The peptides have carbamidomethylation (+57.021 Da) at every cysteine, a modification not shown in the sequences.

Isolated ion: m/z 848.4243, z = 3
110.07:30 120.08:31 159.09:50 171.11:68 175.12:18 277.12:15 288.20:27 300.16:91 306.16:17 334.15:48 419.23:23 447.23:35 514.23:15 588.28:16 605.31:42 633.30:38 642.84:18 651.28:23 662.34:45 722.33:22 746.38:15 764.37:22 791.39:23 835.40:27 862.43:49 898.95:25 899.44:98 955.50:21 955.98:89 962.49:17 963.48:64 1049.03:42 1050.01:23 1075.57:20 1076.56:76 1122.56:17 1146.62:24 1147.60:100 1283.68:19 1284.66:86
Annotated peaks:
175.12 y1 +R
288.20 y2 +L
662.34 y6
791.39 y7 +Q(+0.98)
862.43 y8 +A
963.48 y9 +T
1076.56 y10 +L
1147.60 y11 +A
1284.66 y12 +H
642.84 y12^2
899.44 y17^2
955.98 y18^2 +L
1049.03 y19^2 +W
1122.56 y20^2 +F
171.11 b2 +LG
300.16 b3 +E
447.23 b4 +F
633.30 b5 +W
746.38 b6 +L
419.23 a4
605.31 a5
277.12 int EF
110.07 immonium H
120.08 immonium F
159.09 immonium W
Top hit: LGEFWLGNDNIHALTAQ(+0.98)GTSELR
Conf.: 99%
Alternative assignments: none found
Formula: C112H171N31O37
Bonds covered: 14 of 22
From protein: Ficolin-2 (FCN2, Q15485)
Protein's organism: Homo sapiens
Order not shown by the fragments: L1-G2, G7-I11, G18-E21

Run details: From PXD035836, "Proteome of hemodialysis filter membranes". The sample was taken from Homo sapiens. Sample details: material: hemodialysis membrane eluate; clinical group: end stage renal disease; treatment: hemodialysis; extract: chaotropic buffer elution; time: day 5; method: Orbitrap Exploris 480 with FAIMS. Proteins were proteolysed with trypsin. Fragmentation used: HCD.